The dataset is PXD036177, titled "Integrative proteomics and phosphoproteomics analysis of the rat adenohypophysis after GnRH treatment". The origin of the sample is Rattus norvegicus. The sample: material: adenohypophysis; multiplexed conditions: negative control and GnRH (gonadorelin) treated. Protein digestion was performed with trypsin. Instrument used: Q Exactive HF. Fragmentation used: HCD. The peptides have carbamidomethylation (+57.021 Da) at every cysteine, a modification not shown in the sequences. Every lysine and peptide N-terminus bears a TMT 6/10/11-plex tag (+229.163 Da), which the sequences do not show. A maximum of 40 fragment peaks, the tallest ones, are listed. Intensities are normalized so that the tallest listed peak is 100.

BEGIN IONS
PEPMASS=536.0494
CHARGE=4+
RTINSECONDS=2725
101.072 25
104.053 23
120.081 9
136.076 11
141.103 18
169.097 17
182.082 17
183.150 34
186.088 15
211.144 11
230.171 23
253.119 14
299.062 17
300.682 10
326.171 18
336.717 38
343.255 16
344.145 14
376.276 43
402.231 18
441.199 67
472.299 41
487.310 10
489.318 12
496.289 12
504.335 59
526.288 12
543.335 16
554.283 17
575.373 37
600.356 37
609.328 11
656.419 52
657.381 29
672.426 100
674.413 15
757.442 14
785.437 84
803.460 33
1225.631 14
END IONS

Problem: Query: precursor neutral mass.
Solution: 2140.168 Da, where the mass equals 4 times (m/z − 1.00728).

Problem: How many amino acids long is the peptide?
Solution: Its length is 15 residues.

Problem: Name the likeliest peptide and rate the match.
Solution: LEQGQPIDDLMPAQK - 99%

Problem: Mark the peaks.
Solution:
101.072 → imm Q
104.053 → imm M
141.103 → PA-28 internal
169.097 → PA internal
183.150 → PI-28 internal
186.088 → QG internal
211.144 → PI internal
230.171 → intact tag
326.171 → PID internal
336.717 → y4(2+)
343.255 → b1
344.145 → IDD internal
376.276 → y1
441.199 → PIDD internal
472.299 → b2
487.310 → y2-17
504.335 → y2
554.283 → PIDDL internal
575.373 → y3
600.356 → b3
657.381 → b4
672.426 → y4
757.442 → a5
785.437 → b5
803.460 → y5
1225.631 → b9

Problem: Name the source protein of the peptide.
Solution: Creatine kinase B-type (Ckb, P07335), residues 367 to 381.

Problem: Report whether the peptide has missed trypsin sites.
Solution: No.

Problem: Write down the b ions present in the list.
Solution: b1, b2, b3, b4, b5 and b9.